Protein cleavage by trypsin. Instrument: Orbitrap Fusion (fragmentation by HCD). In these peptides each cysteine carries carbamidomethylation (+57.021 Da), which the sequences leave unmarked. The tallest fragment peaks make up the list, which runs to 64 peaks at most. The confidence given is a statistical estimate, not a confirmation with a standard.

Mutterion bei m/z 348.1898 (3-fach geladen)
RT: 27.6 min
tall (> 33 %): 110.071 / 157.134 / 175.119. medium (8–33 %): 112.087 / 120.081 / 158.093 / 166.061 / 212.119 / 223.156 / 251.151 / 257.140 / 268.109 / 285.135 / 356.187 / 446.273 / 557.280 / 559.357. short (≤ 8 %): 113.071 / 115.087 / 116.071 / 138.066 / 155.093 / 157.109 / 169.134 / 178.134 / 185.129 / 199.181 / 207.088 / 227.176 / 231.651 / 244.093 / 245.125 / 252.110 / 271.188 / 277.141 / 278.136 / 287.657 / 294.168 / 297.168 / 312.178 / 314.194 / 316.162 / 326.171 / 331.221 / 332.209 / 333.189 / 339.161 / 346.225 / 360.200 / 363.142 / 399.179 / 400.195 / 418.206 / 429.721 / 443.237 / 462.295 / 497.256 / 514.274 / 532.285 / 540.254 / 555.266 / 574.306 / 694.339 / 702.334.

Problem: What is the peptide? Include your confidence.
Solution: AIFHNERR
Chance of being right: 99%

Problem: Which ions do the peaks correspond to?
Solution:
175.119: y1
331.221: y2
574.306: y4
287.657: y4++
356.187: y5++
429.721: y6++
185.129: b2
157.109: y1-H2O
158.093: y1-NH3
314.194: y2-NH3
443.237: y3-NH3
557.280: y4-NH3
157.134: a2
244.093: int(NE)
252.110: int(HN)
257.140: int(FH-CO)
285.135: int(FH)
399.179: int(FHN)
400.195: int(NER)
110.071: imm H
112.087: imm R-NH3
120.081: imm F

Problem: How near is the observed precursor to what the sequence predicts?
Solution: The deviation from the calculated m/z of 348.1895 is +0.7 ppm.

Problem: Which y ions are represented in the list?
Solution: y1, y2, y4, y5 and y6.

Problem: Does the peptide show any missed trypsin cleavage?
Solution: 1 in total, after R7.